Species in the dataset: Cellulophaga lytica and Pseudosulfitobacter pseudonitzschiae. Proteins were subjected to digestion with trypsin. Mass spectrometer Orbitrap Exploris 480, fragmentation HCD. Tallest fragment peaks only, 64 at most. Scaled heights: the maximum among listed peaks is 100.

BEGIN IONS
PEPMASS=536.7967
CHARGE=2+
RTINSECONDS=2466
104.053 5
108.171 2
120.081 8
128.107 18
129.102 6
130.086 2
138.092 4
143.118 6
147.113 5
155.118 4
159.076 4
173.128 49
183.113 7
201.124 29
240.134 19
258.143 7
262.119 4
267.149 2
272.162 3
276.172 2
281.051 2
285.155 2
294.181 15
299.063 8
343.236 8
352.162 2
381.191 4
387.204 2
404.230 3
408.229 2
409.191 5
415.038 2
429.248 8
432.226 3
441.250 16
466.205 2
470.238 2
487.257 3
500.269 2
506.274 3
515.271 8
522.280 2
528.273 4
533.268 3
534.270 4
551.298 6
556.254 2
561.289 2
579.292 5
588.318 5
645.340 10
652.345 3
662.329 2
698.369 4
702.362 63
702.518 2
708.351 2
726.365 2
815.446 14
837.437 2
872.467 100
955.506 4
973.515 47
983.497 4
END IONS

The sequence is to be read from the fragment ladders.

The precursor, m/z 536.7967 with charge state 2+, has neutral mass 1071.579 Da.

y series | from C-terminus | start H2O + H+ (19.018):
y1 147.113: +128.095 = K
y2 294.181: +147.068 = F
y3 441.250: +147.069 = F
y4 588.318: +147.068 = F
y5 645.340: +57.022 = G
y6 702.362: +57.022 = G
y7 815.446: +113.084 = L/I
y8 872.467: +57.021 = G
y9 973.515: +101.048 = T
Whole peptide (MH+) minus the last y ion: 99.07 = V

b series, N-terminal residue first, counted from a proton (1.007):
b2 201.124: +200.117 = tentatively L/I + S, or T + V, order unknown
b3 258.143: +57.019 = G

Match: VTGLGGFFFK, calculated mass 1071.575 Da. The mass differences alone cannot distinguish L from I.

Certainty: 0.99
Marked peaks: 872.467 [y8], 702.362 [y6], 173.128 [a2], 973.515 [y9], 201.124 [b2], 240.134 [b3-H2O], 441.250 [y3], 294.181 [y2], 815.446 [y7], 645.340 [y5], 120.081 [F immonium], 183.113 [b2-H2O], 258.143 [b3], 129.102 [y1-H2O], 588.318 [y4], 147.113 [y1], 159.076 [int TG], 262.119 [int GGF], 955.506 [y9-H2O], 487.257 [y9++], 272.162 [int TGL], 276.172 [y2-H2O], 408.229 [y7++], 285.155 [int GLGG], 130.086 [y1-NH3]